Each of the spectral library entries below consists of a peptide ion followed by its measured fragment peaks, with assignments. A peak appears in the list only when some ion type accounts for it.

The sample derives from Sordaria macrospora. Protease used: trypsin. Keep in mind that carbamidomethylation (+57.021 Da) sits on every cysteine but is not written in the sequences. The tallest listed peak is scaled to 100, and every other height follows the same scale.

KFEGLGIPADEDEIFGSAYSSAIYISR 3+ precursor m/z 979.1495
211.145 2 int IP
223.108 2 b4-NH3²⁺
245.078 2 int DE
262.152 15 y2
284.124 4 int PAD
375.234 11 y3
413.167 5 int PADE
521.274 3 y4-NH3
528.196 17 int PADED
538.297 25 y4
575.318 6 b5
651.381 14 y5
657.238 18 int PADEDE
701.330 4 b13²⁺
717.428 7 a7
722.411 13 y6
745.425 79 b7
809.451 28 y7
896.486 59 y8
913.510 4 b9
1041.539 5 y9-H2O
1059.545 100 y9
1130.584 29 y10
1217.620 23 y11
1272.599 4 b12
1274.641 74 y12
1401.650 31 b13
1421.703 46 y13
1514.734 25 b14
ID confidence: almost certain, 99%

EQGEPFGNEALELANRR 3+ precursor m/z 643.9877
175.119 5 y1
187.072 11 int GE
217.134 5 int PF-CO
240.098 14 b2-H2O
241.080 1 b2-NH3
245.129 1 int PF
258.109 2 b2
297.119 13 b3-H2O
298.105 2 b3-NH3
315.130 2 b3
471.781 3 y8²⁺
536.300 1 y9²⁺
621.832 17 y11²⁺
629.388 2 y5
734.889 3 y13-H2O²⁺
735.380 9 y13-NH3²⁺
741.393 2 y6-NH3
743.891 100 y13²⁺
808.410 3 y14²⁺
836.924 31 y15²⁺
892.442 2 y16-NH3²⁺
925.516 2 y8-NH3
942.544 1 y8
1054.560 1 y9-NH3
1225.626 3 y11-NH3
1389.724 19 y12
1654.826 3 y15-H2O
ID confidence: almost certain, 99%